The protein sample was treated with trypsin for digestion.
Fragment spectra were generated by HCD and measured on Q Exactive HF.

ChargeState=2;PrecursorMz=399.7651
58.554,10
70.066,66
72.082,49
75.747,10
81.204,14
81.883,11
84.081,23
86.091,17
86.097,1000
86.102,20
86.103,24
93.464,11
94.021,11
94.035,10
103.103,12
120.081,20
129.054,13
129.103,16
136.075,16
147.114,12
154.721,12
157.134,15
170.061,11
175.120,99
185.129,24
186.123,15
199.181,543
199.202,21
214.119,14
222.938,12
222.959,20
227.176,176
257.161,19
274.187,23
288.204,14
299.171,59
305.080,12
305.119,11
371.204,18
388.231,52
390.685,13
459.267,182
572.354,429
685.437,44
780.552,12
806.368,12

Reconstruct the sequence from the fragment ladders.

Precursor m/z 399.7651 at 2+ works out to 797.516 Da neutral mass.

y fragments, read from the C-terminus, starting with one water and one proton (19.018):
y1 175.120: +156.102 = R
y2 274.187: +99.067 = V
y3 388.231: +114.044 = N
y4 459.267: +71.036 = A
y5 572.354: +113.087 = L/I
y6 685.437: +113.083 = L/I
From the last y ion up to MH+: 113.09 = L/I

The match is LLLANVR (calculated mass 797.512 Da). Caveat: nothing in these steps tells L from I.

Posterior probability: 0.99
Identified fragments: imm(V) = 72.082; imm(L/I) = 86.097; int LA-CO = 157.134; y1 = 175.120; int LA = 185.129; int NV-CO = 186.123; a2 = 199.181; int NV = 214.119; b2 = 227.176; y2-NH3 = 257.161; y2 = 274.187; int LAN = 299.171; y3-NH3 = 371.204; y3 = 388.231; y4 = 459.267; y5 = 572.354; y6 = 685.437